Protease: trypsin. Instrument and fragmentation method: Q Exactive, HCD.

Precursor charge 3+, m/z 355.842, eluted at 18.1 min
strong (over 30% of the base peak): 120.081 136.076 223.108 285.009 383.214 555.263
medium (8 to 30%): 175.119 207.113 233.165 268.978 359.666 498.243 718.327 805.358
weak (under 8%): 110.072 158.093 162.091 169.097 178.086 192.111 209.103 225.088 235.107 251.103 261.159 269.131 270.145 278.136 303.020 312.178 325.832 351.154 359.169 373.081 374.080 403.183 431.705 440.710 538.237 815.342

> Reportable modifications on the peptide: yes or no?
Nope.

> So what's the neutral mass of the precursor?
Result 1064.504 Da; calc: (m/z − 1.00728) × 3.

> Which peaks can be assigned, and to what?
110.072: imm(H), 120.081: imm(F), 136.076: imm(Y), 158.093: y(1)-17, 175.119: y(1), 192.111: y(3)(2+), 207.113: int(FS-28), 209.103: int(AH), 223.108: int(SY-28), 233.165: a(2), 235.107: int(FS), 251.103: int(SY), 261.159: b(2), 269.131: y(5)-18(2+), 278.136: y(5)(2+), 312.178: y(2), 351.154: y(6)-17(2+), 359.666: y(6)(2+), 383.214: y(3), 403.183: y(7)(2+), 498.243: y(4), 538.237: y(5)-17, 555.263: y(5), 718.327: y(6), 805.358: y(7)

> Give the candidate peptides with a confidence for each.
LFSYGDAHR, 0.99

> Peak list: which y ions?
y1, y2, y3, y4, y5, y6 and y7.

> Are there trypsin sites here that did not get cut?
None were missed.

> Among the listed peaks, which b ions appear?
b2.